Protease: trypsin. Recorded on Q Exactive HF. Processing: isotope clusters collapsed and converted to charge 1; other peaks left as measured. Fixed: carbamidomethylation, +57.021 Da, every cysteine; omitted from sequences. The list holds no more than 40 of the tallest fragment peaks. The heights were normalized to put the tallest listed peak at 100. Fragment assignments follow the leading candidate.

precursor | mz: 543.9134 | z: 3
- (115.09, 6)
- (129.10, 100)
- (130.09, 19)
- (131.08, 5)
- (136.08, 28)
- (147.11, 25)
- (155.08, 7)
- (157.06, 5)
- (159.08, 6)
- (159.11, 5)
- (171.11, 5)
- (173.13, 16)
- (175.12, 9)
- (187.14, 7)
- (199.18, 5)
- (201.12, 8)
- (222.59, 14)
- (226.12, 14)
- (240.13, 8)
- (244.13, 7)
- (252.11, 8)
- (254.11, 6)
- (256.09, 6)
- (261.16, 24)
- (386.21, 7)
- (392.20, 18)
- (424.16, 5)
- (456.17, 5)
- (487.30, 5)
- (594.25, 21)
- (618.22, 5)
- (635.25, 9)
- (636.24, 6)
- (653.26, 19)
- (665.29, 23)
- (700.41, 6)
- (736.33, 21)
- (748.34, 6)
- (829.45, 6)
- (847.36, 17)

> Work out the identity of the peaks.
129.10: y1-H2O
147.11: y1
261.16: y2
665.29: y6
594.25: y5
736.33: y7
653.26: b6
130.09: y1-NH3
392.20: y3
847.36: y8-NH3
635.25: b6-H2O
252.11: int(NH)
244.13: y2-NH3
254.11: y4(2+)
636.24: b6-NH3
748.34: b7-H2O
159.08: int(AS)
424.16: b4
131.08: y2(2+)

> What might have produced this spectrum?
GDNHQTIQAASDMNK, firm